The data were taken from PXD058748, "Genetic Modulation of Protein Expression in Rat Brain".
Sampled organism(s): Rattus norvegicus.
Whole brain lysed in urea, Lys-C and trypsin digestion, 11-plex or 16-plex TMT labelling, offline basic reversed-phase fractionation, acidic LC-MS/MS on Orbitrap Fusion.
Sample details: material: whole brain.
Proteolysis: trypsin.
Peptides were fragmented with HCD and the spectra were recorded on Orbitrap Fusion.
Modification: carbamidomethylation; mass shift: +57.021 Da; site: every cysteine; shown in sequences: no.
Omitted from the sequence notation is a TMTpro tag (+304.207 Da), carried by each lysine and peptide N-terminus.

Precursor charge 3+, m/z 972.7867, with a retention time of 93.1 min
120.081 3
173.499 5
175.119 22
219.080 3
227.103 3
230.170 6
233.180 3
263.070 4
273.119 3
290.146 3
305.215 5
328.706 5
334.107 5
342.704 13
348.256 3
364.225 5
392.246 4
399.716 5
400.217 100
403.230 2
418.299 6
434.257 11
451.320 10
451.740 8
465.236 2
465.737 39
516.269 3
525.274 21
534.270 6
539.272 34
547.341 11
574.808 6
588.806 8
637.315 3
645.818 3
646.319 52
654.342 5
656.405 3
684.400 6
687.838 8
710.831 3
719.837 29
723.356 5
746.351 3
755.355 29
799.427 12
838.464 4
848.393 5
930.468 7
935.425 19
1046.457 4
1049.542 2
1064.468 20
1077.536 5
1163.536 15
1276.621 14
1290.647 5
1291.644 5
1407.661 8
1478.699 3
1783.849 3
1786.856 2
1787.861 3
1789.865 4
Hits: {"ELHDMFVDM(ox)AMLVESQGEMIDR": "99%"}
Chemical formula: C117[13C]7H199N29[15N]2O41S4
Monoisotopic mass: 2915.3498 Da
Bond coverage: 19 of 21
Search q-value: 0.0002
From protein: Syntaxin-1B (Stx1b, P61265)
Protein's organism: Rattus norvegicus
Neutral mass: 2915.338 Da
Residues whose order the peaks leave open: Q16-E18
Annotation: 120.081 immonium F, 175.119 y1, 219.080 internal M(ox)A, 263.070 internal DM(ox), 273.119 y2-17, 290.146 y2, 305.215 cleaved tag, 334.107 internal DM(ox)A, 342.704 b3^2, 400.217 b4^2, 403.230 y3, 434.257 b1, 465.737 b5^2, 534.270 y4, 539.272 b6^2, 547.341 b2, 588.806 b7^2, 637.315 b8-18^2, 646.319 b8^2, 656.405 a3, 684.400 b3, 710.831 b9-18^2, 719.837 b9^2, 746.351 b10-18^2, 755.355 b10^2, 799.427 b4, 848.393 y7, 930.468 b5, 935.425 y8, 1046.457 y9-18, 1049.542 a6, 1064.468 y9, 1077.536 b6, 1163.536 y10, 1276.621 y11, 1407.661 y12, 1478.699 y13